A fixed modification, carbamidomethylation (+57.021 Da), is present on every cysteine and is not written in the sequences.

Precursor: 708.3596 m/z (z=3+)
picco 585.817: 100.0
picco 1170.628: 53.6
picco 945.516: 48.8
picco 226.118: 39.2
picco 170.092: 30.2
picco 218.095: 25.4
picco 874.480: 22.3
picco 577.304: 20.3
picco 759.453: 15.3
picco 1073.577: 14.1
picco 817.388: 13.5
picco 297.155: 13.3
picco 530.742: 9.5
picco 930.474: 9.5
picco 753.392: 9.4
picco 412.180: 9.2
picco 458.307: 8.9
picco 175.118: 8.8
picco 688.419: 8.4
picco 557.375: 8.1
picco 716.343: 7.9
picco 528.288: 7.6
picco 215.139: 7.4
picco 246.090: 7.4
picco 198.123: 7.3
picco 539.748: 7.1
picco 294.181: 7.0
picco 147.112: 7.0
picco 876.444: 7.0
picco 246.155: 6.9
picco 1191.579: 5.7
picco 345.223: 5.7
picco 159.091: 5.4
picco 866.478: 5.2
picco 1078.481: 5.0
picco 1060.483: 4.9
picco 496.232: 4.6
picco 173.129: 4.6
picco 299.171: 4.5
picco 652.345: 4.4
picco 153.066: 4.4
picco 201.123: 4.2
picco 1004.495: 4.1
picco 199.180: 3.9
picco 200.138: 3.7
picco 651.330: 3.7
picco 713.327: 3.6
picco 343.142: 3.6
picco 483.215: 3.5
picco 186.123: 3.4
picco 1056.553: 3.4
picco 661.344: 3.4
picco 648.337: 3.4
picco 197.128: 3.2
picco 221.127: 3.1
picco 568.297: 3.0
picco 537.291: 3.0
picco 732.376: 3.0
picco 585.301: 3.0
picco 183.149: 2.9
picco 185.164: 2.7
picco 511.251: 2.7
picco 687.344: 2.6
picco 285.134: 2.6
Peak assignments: none
Sequences that fit: not identified
Measured neutral mass: 2122.057 Da

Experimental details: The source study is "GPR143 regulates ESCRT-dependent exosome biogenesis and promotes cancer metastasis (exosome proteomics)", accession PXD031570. Sampled organism(s): Homo sapiens. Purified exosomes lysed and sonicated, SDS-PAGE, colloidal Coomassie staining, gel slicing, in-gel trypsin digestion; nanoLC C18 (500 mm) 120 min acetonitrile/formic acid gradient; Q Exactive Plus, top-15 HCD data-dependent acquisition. Recorded for this sample: strain: MCF7; material: exosomes.